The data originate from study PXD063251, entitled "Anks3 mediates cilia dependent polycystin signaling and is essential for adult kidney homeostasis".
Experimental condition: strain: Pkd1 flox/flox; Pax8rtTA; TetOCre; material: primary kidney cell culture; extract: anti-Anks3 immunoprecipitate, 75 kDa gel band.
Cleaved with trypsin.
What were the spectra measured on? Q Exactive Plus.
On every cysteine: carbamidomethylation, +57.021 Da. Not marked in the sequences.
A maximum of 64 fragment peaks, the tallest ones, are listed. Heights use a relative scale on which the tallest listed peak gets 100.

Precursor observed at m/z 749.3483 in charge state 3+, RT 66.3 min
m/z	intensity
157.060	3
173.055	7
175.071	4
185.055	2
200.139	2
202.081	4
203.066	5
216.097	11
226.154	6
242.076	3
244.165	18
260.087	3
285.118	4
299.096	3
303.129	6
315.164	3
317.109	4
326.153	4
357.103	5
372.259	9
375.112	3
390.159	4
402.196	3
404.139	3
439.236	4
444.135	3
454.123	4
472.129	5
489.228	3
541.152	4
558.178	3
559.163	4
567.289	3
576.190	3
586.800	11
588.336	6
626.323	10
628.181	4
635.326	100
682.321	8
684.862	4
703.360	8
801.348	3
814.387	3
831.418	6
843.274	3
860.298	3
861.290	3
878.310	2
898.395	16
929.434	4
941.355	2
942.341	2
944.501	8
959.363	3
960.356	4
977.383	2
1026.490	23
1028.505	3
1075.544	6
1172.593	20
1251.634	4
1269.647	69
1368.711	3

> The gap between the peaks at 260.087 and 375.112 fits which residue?
The distance between the peaks is 115.025, which fits the residue mass of aspartate (D), 115.027.

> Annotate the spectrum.
244.165 y2
372.259 y3
588.336 y5
703.360 y6
831.418 y7
944.501 y8
1075.544 y9
1172.593 y10
586.800 y10++
1269.647 y11
635.326 y11++
1368.711 y12
684.862 y12++
173.055 b2
260.087 b3
375.112 b4
576.190 b6
878.310 b9
977.383 b10
226.154 y2-H2O
814.387 y7-NH3
1251.634 y11-H2O
626.323 y11-H2O++
242.076 b3-H2O
357.103 b4-H2O
472.129 b5-NH3
558.178 b6-H2O
559.163 b6-NH3
860.298 b9-H2O
861.290 b9-NH3
959.363 b10-H2O
960.356 b10-NH3
157.060 int. SS-H2O
175.071 int. SS
185.055 int. DS-H2O
202.081 int. NS
203.066 int. DS
216.097 int. SQ
285.118 int. SSQ-H2O
299.096 int. SDN-H2O
303.129 int. SSQ
315.164 int. SQV
317.109 int. SDN
326.153 int. PPM
390.159 int. SSSQ
402.196 int. SSQV
404.139 int. SDNS
439.236 int. PPML
682.321 int. PPMLQD

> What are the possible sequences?
GDSDNSSSQVPPMLQDTDKPK, probability 99%

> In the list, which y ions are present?
y2, y3, y5, y6, y7, y8, y9, y10, y11 and y12.